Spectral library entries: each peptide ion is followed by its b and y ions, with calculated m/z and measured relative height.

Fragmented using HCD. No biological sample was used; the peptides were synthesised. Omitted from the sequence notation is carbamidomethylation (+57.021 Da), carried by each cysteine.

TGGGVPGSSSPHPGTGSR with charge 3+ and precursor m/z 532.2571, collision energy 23
159.076 1 b2
273.119 5 b4
372.188 19 b5
526.262 2 b7
563.765 2 y12++
574.294 2 y6
612.292 100 y13++
613.294 11 b8
661.826 1 y14++
690.337 1 y15++
718.847 4 y16++
747.358 1 y17++
808.406 1 y8

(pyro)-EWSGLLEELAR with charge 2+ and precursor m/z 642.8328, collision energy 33
175.119 13 y1
246.156 13 y2
298.119 16 b2
359.240 13 y3
365.708 1 y6++
385.151 9 b3
442.172 42 b4
488.283 28 y4
555.256 15 b5
617.325 70 y5
668.340 4 b6
730.409 100 y6
843.493 12 y7
900.515 16 y8
987.547 12 y9

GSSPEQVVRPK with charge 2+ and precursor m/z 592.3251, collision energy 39
145.061 5 b2
147.113 3 y1
244.166 23 y2
363.735 3 y6++
400.267 31 y3
428.256 4 y7++
458.188 1 b5
476.782 50 y8++
499.335 55 y4
520.298 7 y9++
598.404 62 y5
726.462 100 y6
855.505 64 y7
940.485 4 b9
952.557 61 y8
1039.589 7 y9

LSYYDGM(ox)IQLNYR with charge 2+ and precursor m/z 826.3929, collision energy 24
201.123 18 b2
338.182 6 y2
364.187 36 b3
452.225 67 y3
527.250 12 b4
565.309 73 y4
642.277 21 b5
644.803 27 y10++
693.368 79 y5
726.335 55 y11++
769.851 12 y12++
806.452 42 y6
846.334 9 b7
953.487 15 y7
959.418 9 b8
1010.509 76 y8
1087.476 15 b9
1125.536 100 y9
1288.599 52 y10
1451.662 12 y11

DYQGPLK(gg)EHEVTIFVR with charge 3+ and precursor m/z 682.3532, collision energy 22
175.119 1 y1
279.098 13 b2
407.156 11 b3
421.256 1 y3
464.178 7 b4
500.782 2 y8++
534.340 1 y4
565.304 5 y9++
635.388 3 y5
656.302 2 b10++
674.314 2 b6
686.373 6 y10++
734.456 3 y6
742.915 1 y11++
791.441 30 y12++
819.952 100 y13++
863.499 2 y7
883.981 16 y14++
916.452 1 b7

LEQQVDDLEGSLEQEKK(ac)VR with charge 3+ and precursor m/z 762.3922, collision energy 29
175.119 11 y1
243.134 31 b2
274.187 5 y2
286.698 1 y4++
371.193 15 b3
444.293 9 y3
479.769 3 y7++
499.251 10 b4
536.311 5 y8++
572.388 10 y4
579.828 5 y9++
598.320 5 b5
608.338 38 y10++
672.859 26 y11++
701.430 6 y5
713.346 3 b6
729.402 30 y12++
786.915 29 y13++
828.373 2 b7
829.489 14 y6
844.429 100 y14++
893.963 78 y15++
957.992 30 y16++
1022.021 14 y17++
1071.616 8 y8
1086.543 5 y18++
1158.648 6 y9
1215.669 22 y10
1344.712 8 y11
1457.796 1 y12

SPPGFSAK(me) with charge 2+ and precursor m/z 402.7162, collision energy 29
161.128 2 y1
185.092 14 b2
232.166 3 y2
310.674 12 y6++
319.198 4 y3
359.200 20 y7++
466.266 3 y4
523.287 15 y5
620.340 100 y6

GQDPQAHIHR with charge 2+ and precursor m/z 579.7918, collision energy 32
175.119 19 y1
186.087 18 b2
301.114 10 b3
312.178 22 y2
425.262 12 y3
429.738 100 y7++
487.252 16 y8++
562.321 14 y4
597.263 3 b6
633.358 23 y5
734.322 8 b7
761.417 8 y6
847.406 5 b8
858.469 47 y7
973.496 18 y8
984.465 5 b9